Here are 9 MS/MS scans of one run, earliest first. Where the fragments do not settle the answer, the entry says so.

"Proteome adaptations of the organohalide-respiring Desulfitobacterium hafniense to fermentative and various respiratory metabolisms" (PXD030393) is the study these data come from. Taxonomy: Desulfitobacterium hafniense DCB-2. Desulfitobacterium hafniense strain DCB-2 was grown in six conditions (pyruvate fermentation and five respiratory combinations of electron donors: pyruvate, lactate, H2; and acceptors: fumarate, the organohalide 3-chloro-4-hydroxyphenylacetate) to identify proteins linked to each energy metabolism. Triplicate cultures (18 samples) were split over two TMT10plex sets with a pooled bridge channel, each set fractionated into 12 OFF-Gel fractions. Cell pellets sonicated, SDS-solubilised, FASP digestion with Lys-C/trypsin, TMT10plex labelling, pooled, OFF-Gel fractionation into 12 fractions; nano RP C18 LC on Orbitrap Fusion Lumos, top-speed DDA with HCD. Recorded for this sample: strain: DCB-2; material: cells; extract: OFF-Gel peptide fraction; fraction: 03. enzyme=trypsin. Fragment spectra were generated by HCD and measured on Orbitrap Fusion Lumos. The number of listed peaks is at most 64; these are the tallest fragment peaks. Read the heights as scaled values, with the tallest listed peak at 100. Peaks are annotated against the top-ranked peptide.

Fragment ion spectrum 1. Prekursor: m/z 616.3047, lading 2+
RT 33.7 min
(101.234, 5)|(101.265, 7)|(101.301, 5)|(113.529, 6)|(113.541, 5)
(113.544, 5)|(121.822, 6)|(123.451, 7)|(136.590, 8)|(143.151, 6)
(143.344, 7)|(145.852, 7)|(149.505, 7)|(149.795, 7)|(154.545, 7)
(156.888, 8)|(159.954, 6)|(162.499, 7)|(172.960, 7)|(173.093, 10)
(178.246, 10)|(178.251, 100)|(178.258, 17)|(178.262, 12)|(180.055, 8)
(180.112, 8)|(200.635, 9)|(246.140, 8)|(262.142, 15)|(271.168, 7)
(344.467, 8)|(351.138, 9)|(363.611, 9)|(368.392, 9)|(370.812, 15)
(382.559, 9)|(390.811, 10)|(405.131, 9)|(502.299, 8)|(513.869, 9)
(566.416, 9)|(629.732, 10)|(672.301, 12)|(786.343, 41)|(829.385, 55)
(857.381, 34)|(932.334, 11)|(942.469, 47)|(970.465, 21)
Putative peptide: none found

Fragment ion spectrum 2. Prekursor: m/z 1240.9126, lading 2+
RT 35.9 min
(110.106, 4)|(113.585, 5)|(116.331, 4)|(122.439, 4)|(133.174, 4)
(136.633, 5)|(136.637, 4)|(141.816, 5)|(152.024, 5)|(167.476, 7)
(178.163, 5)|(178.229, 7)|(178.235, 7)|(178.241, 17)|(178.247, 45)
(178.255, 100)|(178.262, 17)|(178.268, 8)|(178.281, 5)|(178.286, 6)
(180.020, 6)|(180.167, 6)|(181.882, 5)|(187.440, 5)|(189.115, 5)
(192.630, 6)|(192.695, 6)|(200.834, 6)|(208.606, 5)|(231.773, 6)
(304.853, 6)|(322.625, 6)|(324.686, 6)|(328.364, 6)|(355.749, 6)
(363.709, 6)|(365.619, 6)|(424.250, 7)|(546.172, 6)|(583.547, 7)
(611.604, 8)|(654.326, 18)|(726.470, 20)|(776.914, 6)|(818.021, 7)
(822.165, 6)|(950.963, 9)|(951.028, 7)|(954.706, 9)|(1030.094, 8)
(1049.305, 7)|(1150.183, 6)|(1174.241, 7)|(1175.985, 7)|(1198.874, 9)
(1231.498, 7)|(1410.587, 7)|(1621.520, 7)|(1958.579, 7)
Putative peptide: no peptide assigned

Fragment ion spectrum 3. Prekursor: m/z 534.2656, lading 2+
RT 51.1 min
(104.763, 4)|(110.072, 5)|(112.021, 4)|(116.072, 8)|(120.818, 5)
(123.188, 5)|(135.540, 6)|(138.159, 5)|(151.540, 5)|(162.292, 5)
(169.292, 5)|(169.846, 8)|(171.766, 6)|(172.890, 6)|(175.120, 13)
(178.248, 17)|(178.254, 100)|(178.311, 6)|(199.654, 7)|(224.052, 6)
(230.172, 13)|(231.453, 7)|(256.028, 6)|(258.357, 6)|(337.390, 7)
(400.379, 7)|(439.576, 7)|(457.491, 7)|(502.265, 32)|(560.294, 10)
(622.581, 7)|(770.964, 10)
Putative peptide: no confident match

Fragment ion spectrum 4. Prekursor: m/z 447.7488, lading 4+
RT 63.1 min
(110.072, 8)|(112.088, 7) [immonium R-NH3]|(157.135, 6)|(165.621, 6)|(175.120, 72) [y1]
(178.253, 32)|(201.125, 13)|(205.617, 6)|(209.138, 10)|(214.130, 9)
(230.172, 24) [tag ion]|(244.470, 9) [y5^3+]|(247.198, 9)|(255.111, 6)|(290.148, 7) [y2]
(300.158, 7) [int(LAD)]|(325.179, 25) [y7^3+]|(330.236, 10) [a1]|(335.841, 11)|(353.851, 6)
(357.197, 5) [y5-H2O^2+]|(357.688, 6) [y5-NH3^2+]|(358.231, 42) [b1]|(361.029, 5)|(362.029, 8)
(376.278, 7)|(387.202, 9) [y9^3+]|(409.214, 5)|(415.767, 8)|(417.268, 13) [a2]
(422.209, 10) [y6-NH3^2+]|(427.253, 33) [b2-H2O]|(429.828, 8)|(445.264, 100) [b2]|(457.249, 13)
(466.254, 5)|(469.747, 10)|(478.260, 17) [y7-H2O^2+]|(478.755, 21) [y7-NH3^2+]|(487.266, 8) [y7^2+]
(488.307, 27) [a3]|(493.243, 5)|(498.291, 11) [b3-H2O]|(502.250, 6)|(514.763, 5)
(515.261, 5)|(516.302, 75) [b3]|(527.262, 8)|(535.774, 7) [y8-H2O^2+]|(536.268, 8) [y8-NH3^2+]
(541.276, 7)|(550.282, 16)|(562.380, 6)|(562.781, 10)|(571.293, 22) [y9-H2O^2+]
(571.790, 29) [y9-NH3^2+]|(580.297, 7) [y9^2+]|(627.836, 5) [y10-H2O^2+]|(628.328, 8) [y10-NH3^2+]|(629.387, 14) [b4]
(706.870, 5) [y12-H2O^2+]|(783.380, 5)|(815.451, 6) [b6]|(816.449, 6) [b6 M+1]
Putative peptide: (+229.16)-QSALADIERERDR
Reliability: 0.90
Mods: a TMT 6/10/11-plex tag on the N-terminus
Monoisotopic mass: 1786.9489 Da

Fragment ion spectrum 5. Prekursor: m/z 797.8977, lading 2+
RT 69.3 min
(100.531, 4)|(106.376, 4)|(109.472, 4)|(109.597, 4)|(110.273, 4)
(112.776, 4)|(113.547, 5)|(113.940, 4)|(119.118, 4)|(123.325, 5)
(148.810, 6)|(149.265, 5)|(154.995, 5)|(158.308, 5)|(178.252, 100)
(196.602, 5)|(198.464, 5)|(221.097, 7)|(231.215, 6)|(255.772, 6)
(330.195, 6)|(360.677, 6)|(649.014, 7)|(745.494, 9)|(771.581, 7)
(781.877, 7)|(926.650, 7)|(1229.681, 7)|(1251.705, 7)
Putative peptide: unassigned

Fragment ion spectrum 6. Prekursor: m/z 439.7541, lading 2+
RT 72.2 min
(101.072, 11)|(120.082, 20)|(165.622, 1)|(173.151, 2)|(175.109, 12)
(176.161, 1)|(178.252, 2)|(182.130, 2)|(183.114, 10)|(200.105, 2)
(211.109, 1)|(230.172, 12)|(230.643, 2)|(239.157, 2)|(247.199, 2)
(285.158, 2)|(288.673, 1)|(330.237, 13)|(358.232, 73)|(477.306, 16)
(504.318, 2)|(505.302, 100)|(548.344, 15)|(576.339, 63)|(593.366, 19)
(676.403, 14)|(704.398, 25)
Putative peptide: unknown

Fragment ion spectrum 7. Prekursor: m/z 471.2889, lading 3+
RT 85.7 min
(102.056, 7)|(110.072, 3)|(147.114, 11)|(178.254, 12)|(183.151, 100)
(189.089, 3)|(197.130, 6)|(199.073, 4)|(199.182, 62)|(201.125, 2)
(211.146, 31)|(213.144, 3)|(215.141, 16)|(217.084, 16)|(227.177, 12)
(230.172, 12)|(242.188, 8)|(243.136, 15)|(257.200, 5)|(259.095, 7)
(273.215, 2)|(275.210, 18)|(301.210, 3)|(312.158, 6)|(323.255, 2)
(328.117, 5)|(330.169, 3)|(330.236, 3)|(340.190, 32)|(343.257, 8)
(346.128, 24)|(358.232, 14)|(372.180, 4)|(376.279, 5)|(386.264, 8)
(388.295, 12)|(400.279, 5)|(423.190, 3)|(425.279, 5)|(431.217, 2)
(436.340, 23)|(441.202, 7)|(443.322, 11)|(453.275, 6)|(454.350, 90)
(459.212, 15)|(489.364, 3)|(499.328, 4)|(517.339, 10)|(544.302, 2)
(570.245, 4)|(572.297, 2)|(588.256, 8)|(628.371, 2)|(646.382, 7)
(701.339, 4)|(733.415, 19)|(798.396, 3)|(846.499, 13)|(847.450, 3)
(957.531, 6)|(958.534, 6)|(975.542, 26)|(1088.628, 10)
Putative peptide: no peptide assigned

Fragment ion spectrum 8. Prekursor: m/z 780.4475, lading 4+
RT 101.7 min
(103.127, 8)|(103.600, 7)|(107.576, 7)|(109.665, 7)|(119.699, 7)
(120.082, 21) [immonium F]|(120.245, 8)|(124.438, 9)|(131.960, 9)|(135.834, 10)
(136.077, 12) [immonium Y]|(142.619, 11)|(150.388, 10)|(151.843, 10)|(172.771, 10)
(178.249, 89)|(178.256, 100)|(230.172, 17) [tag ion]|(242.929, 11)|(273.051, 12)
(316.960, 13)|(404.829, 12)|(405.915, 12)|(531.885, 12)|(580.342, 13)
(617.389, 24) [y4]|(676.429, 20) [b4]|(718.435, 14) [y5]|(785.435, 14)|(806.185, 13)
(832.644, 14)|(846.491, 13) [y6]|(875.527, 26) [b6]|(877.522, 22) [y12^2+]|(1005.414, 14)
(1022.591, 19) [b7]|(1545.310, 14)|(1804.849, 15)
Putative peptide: (+229.16)-VIAYQAFVEDPEK(+229.16)NPLQTPSGK(+229.16)
Reliability: 0.90
Mods: a TMT 6/10/11-plex tag on the N-terminus, a TMT 6/10/11-plex tag on K13 and a TMT 6/10/11-plex tag on K22
Monoisotopic mass: 3117.7319 Da

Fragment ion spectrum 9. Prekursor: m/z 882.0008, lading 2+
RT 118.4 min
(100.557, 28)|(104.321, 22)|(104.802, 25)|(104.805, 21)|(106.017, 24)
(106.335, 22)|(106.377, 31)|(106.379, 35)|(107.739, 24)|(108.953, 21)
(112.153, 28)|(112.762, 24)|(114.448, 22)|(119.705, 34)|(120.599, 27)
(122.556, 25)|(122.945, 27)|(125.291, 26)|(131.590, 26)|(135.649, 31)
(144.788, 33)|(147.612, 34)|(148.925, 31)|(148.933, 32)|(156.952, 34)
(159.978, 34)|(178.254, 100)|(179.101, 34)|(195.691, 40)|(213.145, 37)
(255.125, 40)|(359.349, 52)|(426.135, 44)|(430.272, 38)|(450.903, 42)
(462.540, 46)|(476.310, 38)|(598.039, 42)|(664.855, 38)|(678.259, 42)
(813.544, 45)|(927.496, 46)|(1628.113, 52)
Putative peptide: no peptide assigned